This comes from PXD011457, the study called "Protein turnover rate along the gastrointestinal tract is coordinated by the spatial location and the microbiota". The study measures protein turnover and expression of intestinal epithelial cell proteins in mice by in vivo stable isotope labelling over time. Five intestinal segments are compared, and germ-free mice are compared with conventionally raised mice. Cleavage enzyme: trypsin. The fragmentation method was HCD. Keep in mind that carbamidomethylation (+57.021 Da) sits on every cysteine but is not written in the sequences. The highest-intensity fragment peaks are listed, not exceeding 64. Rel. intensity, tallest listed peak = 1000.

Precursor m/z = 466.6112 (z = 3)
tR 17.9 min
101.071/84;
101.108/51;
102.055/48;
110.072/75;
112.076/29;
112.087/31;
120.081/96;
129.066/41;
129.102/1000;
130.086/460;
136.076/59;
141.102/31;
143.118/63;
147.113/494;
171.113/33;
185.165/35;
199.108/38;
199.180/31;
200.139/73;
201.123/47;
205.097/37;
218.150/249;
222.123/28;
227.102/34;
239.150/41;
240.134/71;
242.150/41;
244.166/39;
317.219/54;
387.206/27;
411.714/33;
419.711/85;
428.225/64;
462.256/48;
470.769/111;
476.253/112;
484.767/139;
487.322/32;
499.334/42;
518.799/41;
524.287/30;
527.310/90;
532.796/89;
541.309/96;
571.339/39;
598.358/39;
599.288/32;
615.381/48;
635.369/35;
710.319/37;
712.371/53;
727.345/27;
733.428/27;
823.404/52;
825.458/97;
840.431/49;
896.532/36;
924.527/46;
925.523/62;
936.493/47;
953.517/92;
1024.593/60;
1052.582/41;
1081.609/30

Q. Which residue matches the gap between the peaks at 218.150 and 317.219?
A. Here the gap is 99.069, a match for valine (V) with its residue mass of 99.068.

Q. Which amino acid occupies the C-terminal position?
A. Lysine, K.

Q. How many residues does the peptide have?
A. 12 amino acid residues.

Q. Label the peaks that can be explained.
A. 147.113 (y1), 218.150 (y2), 317.219 (y3), 571.339 (y10++), 635.369 (y11++), 428.225 (b7++), 484.767 (b8++), 1081.609 (b9), 541.309 (b9++), 129.102 (y1-H2O), 130.086 (y1-NH3), 200.139 (y2-H2O), 201.123 (y2-NH3), 239.150 (b2-H2O), 240.134 (b2-NH3), 120.081 (b2-H2O++), 419.711 (b7-NH3++), 476.253 (b8-NH3++), 532.796 (b9-NH3++), 101.108 (a1), 143.118 (internal-VA-CO), 171.113 (internal-VA), 242.150 (internal-QL), 101.071 (Q immonium), 102.055 (E immonium), 112.087 (R-NH3 immonium)

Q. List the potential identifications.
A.
* KQNAERQLLVAK, probability 0.99

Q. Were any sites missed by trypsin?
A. No cut occurred after K1 and R6, so the count is 2.

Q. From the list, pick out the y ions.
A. y1, y2, y3, y10 and y11.